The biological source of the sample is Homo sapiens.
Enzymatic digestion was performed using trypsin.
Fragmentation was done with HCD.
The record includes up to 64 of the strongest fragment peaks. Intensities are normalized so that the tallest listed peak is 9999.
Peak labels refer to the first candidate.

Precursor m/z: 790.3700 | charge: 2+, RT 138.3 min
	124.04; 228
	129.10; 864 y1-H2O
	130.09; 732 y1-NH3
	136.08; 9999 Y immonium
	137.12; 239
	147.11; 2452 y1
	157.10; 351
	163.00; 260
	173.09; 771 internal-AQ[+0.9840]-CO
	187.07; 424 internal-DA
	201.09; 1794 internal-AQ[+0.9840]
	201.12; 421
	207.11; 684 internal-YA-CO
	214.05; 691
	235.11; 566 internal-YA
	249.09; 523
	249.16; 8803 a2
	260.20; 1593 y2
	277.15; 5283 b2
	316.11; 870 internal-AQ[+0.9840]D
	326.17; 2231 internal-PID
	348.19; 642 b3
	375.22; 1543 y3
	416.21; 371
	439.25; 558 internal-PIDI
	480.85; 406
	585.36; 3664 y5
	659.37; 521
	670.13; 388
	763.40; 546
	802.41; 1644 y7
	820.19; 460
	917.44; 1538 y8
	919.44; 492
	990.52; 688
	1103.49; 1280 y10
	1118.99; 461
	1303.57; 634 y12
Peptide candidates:
#1 LYAQ[+0.9840]DADGC[+57.0215]PIDIK	99%
Theoretical neutral mass: 1578.7236 Da
Error: +1.2 ppm
Share of listed intensity explained: 87%
Bonds covered: 9 of 13
Source protein: Filamin-C (FLNC, Q14315)
Position in protein: 704-717
Species: Homo sapiens
Measured neutral mass: 1578.725 Da